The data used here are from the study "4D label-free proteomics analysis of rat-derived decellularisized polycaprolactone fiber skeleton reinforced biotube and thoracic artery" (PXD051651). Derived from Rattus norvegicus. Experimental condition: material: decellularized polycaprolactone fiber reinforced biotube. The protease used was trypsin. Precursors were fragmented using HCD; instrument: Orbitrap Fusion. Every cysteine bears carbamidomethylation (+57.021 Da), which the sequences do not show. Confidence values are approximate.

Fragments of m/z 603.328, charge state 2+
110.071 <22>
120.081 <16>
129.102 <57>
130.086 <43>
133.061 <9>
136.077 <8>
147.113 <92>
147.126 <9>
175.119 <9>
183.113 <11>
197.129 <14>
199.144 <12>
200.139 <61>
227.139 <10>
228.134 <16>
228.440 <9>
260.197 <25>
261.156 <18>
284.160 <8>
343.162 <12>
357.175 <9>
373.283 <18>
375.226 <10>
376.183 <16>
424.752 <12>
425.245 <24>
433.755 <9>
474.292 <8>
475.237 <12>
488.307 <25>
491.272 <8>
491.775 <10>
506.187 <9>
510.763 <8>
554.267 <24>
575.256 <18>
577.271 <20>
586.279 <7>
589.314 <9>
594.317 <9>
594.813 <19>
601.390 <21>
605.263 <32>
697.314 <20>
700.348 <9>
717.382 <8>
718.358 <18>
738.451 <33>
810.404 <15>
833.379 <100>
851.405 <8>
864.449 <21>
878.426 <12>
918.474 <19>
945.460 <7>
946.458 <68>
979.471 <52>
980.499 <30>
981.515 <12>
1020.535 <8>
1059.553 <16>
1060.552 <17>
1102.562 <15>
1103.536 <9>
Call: [-17.0265]-QLDQHLDILK - confident, 99%
PTMs: cyclisation to pyroglutamate on the N-terminus
Formula: C54H88N14O17
Bonds covered: 8 of 9
From protein: Laminin subunit beta-2 (Lamb2, P15800)
Residues: 1316-1325
Ions assigned: 147.113 y1+, 260.197 y2+, 373.283 y3+, 488.307 y4+, 601.390 y5+, 738.451 y6+, 433.755 y7++, 491.272 y8++, 605.263 b5+, 718.358 b6+, 833.379 b7+, 946.458 b8+, 1059.553 b9+, 129.102 y1-H2O+, 130.086 y1-NH3+, 424.752 y7-H2O++, 425.245 y7-NH3++, 700.348 b6-H2O+, 197.129 a2+, 577.271 a5+, 918.474 a8+, 594.317 parent-H2O++, 594.813 parent-NH3++, 357.175 internal-LDQ, 110.071 H immonium, 1060.552 b9+ 13C
Apparently also in the isolation window: NLDFQDVLDK/2 at m/z 603.80, with 228.134 b2+, 343.162 b3+, 375.226 y3+, 474.292 y4+, 717.382 y6+, 864.449 y7+, 979.471 y8+